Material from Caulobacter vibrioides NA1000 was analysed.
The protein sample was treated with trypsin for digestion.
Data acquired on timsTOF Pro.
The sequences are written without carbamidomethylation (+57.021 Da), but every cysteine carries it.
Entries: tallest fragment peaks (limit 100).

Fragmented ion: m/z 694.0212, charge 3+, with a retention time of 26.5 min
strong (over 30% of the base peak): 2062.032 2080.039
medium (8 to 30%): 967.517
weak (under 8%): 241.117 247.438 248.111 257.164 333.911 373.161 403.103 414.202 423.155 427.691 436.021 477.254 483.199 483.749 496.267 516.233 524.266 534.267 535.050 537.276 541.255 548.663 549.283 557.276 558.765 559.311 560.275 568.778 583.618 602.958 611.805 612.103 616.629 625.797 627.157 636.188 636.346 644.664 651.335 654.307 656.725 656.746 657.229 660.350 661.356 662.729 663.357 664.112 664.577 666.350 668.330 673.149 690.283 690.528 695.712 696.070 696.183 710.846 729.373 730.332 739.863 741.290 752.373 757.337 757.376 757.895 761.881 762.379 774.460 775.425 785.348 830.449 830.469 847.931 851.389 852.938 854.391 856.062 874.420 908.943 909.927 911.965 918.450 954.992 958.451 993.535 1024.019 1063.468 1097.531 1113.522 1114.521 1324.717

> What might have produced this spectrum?
EKQHAYNLEHGITPESVK (prob. 0.99)

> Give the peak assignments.
b2-17 (241.117), b7-17^2 (427.691), b8-18^2 (483.749), b9^2 (557.276), y5 (559.311), b10^2 (625.797), b11^2 (654.307), y6 (660.350), b12^2 (710.846), b13-18^2 (752.373), b6 (757.376), y8 (830.469), y15^2 (847.931), b7-17 (854.391), b15^2 (874.420), b16-18^2 (908.943), y16^2 (911.965), b17-18^2 (958.451), y9 (967.517), b9 (1113.522), precursor (2080.039)